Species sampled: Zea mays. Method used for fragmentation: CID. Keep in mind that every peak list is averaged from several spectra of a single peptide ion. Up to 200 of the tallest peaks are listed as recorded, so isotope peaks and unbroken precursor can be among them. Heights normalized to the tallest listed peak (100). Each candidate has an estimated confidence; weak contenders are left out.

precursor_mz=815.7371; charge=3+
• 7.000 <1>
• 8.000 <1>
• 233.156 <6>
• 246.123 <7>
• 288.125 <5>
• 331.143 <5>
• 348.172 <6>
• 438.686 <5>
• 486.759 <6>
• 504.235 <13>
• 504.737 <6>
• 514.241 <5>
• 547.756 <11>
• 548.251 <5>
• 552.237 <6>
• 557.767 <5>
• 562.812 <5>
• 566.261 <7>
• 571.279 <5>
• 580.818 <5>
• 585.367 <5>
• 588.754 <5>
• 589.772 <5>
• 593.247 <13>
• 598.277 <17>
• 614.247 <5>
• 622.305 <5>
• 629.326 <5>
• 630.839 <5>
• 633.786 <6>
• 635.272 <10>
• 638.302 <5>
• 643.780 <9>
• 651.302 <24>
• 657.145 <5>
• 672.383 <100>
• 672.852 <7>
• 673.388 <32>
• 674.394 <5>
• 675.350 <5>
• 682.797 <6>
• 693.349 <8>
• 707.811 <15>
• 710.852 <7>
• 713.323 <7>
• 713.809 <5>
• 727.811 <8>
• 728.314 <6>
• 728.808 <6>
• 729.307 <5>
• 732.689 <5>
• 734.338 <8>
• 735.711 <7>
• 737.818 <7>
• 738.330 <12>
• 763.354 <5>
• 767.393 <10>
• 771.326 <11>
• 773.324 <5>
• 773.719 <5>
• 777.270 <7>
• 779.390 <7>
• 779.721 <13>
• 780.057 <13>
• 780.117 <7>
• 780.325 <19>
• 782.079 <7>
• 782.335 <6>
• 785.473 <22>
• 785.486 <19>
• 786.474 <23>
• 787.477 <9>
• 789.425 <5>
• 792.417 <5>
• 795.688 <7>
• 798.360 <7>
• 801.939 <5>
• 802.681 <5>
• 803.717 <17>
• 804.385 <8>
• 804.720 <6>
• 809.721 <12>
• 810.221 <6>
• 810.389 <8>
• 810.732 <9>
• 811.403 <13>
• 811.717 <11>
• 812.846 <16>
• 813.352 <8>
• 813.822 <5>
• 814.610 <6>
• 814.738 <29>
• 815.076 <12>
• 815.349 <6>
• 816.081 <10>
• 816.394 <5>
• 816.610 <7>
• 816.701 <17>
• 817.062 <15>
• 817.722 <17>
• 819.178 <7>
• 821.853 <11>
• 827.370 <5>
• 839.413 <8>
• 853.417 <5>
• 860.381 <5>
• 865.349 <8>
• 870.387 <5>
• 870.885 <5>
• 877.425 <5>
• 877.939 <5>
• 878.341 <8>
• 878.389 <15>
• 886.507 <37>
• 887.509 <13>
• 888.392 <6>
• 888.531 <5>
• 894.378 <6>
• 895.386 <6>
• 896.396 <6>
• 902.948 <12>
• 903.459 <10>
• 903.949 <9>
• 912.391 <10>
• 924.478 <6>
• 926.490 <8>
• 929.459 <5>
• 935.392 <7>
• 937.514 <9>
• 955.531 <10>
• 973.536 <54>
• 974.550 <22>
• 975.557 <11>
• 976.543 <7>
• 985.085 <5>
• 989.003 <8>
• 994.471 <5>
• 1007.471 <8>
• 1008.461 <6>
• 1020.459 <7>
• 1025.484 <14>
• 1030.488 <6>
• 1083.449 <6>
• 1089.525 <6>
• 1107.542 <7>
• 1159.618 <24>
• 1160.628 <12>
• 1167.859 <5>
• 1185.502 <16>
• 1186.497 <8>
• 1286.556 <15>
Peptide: DVEHAVSSSLC(cam)TWSTLPSVELK
How sure: very strong, 99%
Alternatives: none close
Modifications: carbamidomethylation on C11
Elemental formula: C106H169N27O37S
Theoretical neutral mass: 2444.1893 Da
Backbone bonds with an ion: 11 of 21
Order not fixed by the main ion series: D1-A5, P17-K22
Assignments: 288.125 = TW internal; 504.235 = b10-H2O++; 504.737 = b10-H2O++ isotope; 552.237 = b5; 593.247 = b11++; 630.839 = y11++; 643.780 = b12++; 651.302 = b6; 672.383 = y6; 673.388 = y6 isotope; 674.394 = y6 2nd isotope; 710.852 = y12++; 727.811 = b13-H2O++; 728.314 = b13-H2O++ isotope; 728.808 = b13-H2O++ 2nd isotope; 729.307 = b13-H2O++ 3rd isotope; 738.330 = b7; 767.393 = y13++; 771.326 = b14-H2O++; 780.325 = b14++; 785.473 = y7; 809.721 = precursor-H2O+++; 821.853 = b15-H2O++; 878.389 = b16-H2O++; 886.507 = y8; 887.509 = y8 isotope; 894.378 = b9-H2O; 895.386 = b9-H2O isotope; 896.396 = b9-H2O 2nd isotope; 912.391 = b9; 955.531 = y9-H2O; 973.536 = y9; 974.550 = y9 isotope; 975.557 = y9 2nd isotope; 1007.471 = b10-H2O; 1008.461 = b10-H2O isotope; 1025.484 = b10; 1107.542 = y20-NH3++; 1159.618 = y10; 1160.628 = y10 isotope; 1185.502 = b11; 1186.497 = b11 isotope; 1286.556 = b12